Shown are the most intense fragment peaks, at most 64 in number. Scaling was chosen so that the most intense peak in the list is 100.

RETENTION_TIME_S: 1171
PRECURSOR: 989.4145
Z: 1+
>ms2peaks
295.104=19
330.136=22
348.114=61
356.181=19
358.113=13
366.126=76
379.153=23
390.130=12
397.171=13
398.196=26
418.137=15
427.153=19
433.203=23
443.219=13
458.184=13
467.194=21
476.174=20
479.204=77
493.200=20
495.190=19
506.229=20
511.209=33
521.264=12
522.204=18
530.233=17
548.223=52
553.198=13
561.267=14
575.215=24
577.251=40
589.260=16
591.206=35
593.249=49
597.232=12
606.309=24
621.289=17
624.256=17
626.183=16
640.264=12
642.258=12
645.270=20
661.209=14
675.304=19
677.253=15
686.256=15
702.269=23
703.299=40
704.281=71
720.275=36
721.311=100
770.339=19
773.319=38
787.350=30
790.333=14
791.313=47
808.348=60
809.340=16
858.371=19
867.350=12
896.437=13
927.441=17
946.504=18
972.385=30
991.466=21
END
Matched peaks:
mz,ion
397.17,y3 +QSY
511.21,y4 +N
787.35,y6 +YL
366.13,b3 +DSY
479.20,b4 +L
593.25,b5 +N
721.31,b6 +Q
808.35,b7 +S
379.15,y3-H2O
493.20,y4-H2O
770.34,y6-NH3
703.30,b6-H2O
704.28,b6-NH3
790.33,b7-H2O
791.31,b7-NH3
972.39,precursor-NH3
330.14,int. NQS
443.22,int. LNQS
809.34,b7 13C
First choice: DSYLNQSY - 99%
Formula: C43H60N10O17; Monoisotopic mass: 988.4138 Da; Mass error: -6.6 ppm; Intensity explained: 45%; Cleavages seen: 6 of 7; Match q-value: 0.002; Protein match: DBIRD complex subunit ZNF326 (ZNF326, Q5BKZ1); Position in protein: 50-57; Species: Homo sapiens; Measured neutral mass: 988.407 Da

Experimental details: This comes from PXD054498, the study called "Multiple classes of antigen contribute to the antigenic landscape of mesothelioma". In terms of species, the sample is from Homo sapiens. The study maps the HLA class I immunopeptidome of mesothelioma to find candidate vaccine antigens such as cancer-testis antigens, endogenous retrovirus peptides and modified peptides. This deposit holds four pleural effusion cell samples, one per patient with epithelioid mesothelioma, each analysed once; there is no control group. Conditions of this sample: material: pleural effusion cells; clinical group: epithelioid malignant pleural mesothelioma; extract: HLA class I peptides (W6/32 immunoprecipitation). Proteolytic digestion was not part of the sample preparation. Spectra from Bruker Daltonics timsTOF series.